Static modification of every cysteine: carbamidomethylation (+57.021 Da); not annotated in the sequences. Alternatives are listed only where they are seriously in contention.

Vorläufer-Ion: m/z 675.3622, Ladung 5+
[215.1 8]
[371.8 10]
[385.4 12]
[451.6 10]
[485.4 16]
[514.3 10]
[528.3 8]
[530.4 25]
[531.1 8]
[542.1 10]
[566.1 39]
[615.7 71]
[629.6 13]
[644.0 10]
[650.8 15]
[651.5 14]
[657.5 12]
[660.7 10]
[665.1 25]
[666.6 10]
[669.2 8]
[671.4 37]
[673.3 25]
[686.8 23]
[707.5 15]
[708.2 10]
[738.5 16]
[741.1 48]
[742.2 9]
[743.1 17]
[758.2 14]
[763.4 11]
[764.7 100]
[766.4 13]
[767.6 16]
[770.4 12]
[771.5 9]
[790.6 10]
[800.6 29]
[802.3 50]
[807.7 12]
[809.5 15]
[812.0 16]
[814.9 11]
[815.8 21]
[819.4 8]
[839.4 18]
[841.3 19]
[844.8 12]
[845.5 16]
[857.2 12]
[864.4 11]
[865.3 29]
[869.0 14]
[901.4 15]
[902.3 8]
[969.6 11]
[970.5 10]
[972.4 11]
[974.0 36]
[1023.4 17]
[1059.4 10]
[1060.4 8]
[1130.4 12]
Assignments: 215.1 b2, 385.4 y3, 485.4 b9^2, 514.3 y4, 530.4 y9^2, 542.1 b10^2, 566.1 y10^2, 615.7 y11^2, 651.5 y5 or y18-H2O^3, 671.4 b6, 738.5 y6, 741.1 y20^3, 764.7 y21^3, 770.4 b7, 800.6 y15^2, 802.3 y22^3, 841.3 b8, 865.3 y16^2, 901.4 y7, 902.3 y7 iso1, 969.6 b9, 972.4 y8, 1023.4 b19^2, 1059.4 y9, 1060.4 y9 iso1, 1130.4 y10
Sequence: ITNKDVVAQLAYSKIEGDVVVASAYSHELPR
Confidence in the match: confident
Modified residues: none
Formula: C150H242N40O48
Precursor mass error: +0.6 ppm
Explained intensity: 55%
From protein: Large ribosomal subunit protein uL18 (rpl-5, P49405)
Residues: 55-85
Taxon: Caenorhabditis elegans
Observed mass: 3371.775 Da

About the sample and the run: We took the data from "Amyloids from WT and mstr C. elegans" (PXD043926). The analysed material came from Caenorhabditis elegans. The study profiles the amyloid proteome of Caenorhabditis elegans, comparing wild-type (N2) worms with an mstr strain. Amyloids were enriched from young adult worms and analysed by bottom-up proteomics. Experimental condition: strain: N2; genotype: wild type; material: whole worms; time: young adult; extract: amyloid enrichment (water-recovered, NaCl-precipitated insoluble fraction). Proteins were subjected to digestion with trypsin. Which instrument and fragmentation? Orbitrap Fusion Lumos and HCD. Low-resolution MS/MS; allow 0.5 m/z on fragment masses.